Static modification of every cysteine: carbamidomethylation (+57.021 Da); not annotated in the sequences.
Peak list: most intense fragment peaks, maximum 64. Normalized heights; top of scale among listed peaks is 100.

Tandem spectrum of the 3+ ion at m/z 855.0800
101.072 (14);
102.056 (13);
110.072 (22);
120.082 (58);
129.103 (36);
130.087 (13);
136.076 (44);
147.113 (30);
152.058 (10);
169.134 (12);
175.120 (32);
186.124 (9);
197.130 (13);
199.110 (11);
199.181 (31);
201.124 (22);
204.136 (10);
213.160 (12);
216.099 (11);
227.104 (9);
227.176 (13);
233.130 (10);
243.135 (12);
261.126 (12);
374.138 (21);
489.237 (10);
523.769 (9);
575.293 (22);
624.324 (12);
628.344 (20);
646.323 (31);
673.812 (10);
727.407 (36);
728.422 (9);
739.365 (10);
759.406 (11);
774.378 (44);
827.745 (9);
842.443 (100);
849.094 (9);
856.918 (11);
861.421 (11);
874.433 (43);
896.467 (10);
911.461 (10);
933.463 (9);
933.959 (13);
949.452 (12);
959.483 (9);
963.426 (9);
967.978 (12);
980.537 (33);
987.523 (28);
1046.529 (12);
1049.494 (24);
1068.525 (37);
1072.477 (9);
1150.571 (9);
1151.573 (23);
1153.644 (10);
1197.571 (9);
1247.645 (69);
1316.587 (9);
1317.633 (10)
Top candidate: RAAETVVDPEM(+15.99)TPYLDIANQTGR
Posterior probability: 90%
Error: -7.9 ppm
Intensity explained: 55%
Bonds covered: 12 of 22
Order not fixed by the main ion series: R1-V6, P9-E10, M11-T12, N19-G22
Ions assigned: 175.120 = y1; 575.293 = y5; 646.323 = y6; 759.406 = y7; 874.433 = y8; 987.523 = y9; 1150.571 = y10; 1247.645 = y11; 624.324 = y11 2+; 861.421 = y15 2+; 628.344 = b6; 727.407 = b7; 842.443 = b8; 1068.525 = b10; 959.483 = b17 2+; 739.365 = y13-H2O 2+; 1151.573 = b11-CH4SO; 1197.571 = b11-H2O; 849.094 = prec-H2O 3+; 199.110 = int. TP; 201.124 = int. TV; 227.104 = int. PE; 233.130 = int. PY-CO; 261.126 = int. PY; 374.138 = int. PEM(+15.99); 489.237 = int. PYLD; 101.072 = imm. Q; 102.056 = imm. E; 136.076 = imm. Y

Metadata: The sample is from Homo sapiens. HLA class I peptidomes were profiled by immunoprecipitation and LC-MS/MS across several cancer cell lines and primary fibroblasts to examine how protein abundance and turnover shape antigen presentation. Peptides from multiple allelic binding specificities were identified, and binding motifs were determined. Experimental condition: material: cells; extract: HLA class I bound peptides (immunoprecipitation); fraction: SCX fraction 2. For these spectra the fragmentation method was HCD.